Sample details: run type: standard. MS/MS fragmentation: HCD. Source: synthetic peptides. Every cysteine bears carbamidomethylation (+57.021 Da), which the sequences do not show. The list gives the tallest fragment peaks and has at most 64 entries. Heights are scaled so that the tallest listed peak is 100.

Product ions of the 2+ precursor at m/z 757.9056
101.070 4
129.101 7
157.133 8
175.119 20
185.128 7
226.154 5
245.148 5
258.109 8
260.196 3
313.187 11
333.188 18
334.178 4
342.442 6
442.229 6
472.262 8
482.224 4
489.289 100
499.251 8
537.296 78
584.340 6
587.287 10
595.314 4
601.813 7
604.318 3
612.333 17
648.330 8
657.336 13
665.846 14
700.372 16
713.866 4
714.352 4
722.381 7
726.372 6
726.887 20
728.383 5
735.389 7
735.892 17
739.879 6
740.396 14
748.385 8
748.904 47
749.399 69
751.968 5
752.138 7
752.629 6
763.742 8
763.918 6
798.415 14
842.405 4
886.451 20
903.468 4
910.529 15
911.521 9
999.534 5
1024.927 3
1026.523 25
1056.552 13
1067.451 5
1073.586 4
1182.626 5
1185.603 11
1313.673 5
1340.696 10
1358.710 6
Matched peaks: 175.119: y1; 333.188: y3; 489.289: y4; 604.318: y5; 1073.586: y9; 537.296: y9++; 601.813: y10++; 665.846: y11++; 185.128: b2; 313.187: b3; 442.229: b4; 499.251: b5; 612.333: b6; 798.415: b7; 1026.523: b9; 1182.626: b10; 1340.696: b12; 472.262: y4-NH3; 587.287: y5-NH3; 700.372: y6-NH3; 886.451: y7-NH3; 999.534: y8-NH3; 1056.552: y9-NH3; 1185.603: y10-NH3; 657.336: y11-NH3++; 482.224: b5-NH3; 595.314: b6-NH3; 157.133: a2; 584.340: a6; 748.904: parent-H2O++; 749.399: parent-NH3++; 258.109: int. QE; 101.070: imm. Q
Likeliest peptide: ALQEGLWLDRGTR (secure, 99%)
Molecular formula: C66H107N21O20; Calculated mass: 1513.8001 Da; Error: -2.3 ppm; Intensity explained: 73%; Bond coverage: 10 of 12; Measured neutral mass: 1513.797 Da